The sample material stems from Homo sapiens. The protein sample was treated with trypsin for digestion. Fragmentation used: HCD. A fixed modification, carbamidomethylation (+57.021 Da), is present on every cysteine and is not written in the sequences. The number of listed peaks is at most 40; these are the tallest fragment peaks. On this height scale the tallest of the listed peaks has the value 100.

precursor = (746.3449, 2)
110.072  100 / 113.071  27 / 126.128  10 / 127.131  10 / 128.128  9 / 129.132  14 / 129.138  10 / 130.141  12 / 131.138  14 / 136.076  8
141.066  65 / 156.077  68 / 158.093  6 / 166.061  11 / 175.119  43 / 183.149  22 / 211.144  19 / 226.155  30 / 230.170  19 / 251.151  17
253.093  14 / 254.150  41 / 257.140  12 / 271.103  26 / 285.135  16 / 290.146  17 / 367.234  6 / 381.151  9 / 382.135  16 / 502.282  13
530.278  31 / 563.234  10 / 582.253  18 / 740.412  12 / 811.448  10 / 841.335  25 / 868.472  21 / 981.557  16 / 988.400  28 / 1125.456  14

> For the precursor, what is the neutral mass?
Take the m/z, subtract 1.00728, multiply what remains by 2, and you get 1490.675 Da.

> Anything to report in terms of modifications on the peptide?
Yes. Mods: carbamylation on the N-terminus.

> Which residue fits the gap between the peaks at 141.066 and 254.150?
The gap amounts to 113.084; the matching residue is leucine or isoleucine (L/I) at residue mass 113.084.

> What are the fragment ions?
{"immonium H": 110.072, "a1": 113.071, "immonium Y": 136.076, "b1": 141.066, "y1-NH3": 158.093, "y1": 175.119, "a2": 226.155, "internal-IH": 251.151, "b2": 254.150, "internal-HF-CO": 257.140, "internal-HF": 285.135, "y2": 290.146, "b3": 367.234, "y9^2+": 563.234, "y4": 582.253, "y7": 841.335, "y8": 988.400, "y9": 1125.456}

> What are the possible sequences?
{"(carb)-PIIHFGSDYEDR": "99%"}

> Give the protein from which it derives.
Major prion protein (PRNP, P04156), residues 137 to 148.

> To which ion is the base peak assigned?
That's immonium H at m/z 110.072, in other words the immonium ion of histidine.

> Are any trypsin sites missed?
None were missed.

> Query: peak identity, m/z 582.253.
The peak at m/z 582.253 is y4: the last 4 residues (YEDR), charge 1+.